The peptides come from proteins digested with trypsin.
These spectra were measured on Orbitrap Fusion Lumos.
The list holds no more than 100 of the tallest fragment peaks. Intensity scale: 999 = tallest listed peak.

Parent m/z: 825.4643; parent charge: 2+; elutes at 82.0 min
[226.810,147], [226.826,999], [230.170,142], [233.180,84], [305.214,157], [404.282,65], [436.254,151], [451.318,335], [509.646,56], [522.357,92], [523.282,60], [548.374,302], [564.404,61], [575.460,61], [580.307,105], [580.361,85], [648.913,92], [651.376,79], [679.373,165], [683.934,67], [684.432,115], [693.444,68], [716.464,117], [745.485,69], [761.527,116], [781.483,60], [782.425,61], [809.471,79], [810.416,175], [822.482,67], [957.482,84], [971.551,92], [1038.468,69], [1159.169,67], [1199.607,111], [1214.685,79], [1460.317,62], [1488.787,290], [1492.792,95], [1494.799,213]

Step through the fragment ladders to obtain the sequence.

A precursor at m/z 825.4643 with charge 2+ means a neutral mass of 1648.914 Da.

y ions: C-terminus first, starting mass water plus a proton (19.018):
y1 451.318: +432.300 = K(+304.21)
y2 580.361: +129.043 = E
y3 693.444: +113.083 = L/I
y5 971.551: +278.107 = possibly D + Y, or F + M (order not shown)
The last y ion falls 678.37 short of MH+, which corresponds to a gap, left open

With a proton (1.007) as the starting point, the b ladder from the N-terminus reads:
b1 436.254: +435.247 = M with the terminal +304.21
b2 523.282: +87.028 = S
b3 580.307: +57.025 = G
b4 679.373: +99.066 = V
b5 810.416: +131.043 = M
b6 957.482: +147.066 = F
b8 1199.607: +242.125 = possibly E + L/I (order not shown)
From the final b ion to the full peptide (MH+, water subtracted): 432.30 = K(+304.21)

This spectrum was matched to (tmtpro)-MSGVMFLEK(tmtpro), which has a computed mass of 1648.918 Da. The steps do not tell L from I, so the letters chosen there are not shown by the ladders.

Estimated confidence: 99%
Ions assigned:
451.318 y1 +K(tmtpro)
580.361 y2 +E
693.444 y3 +L
971.551 y5 +MF
436.254 b1 +(tmtpro)-M
523.282 b2 +S
580.307 b3 +G
679.373 b4 +V
810.416 b5 +M
957.482 b6 +F
1199.607 b8 +LE
651.376 a4
782.425 a5
305.214 tag ion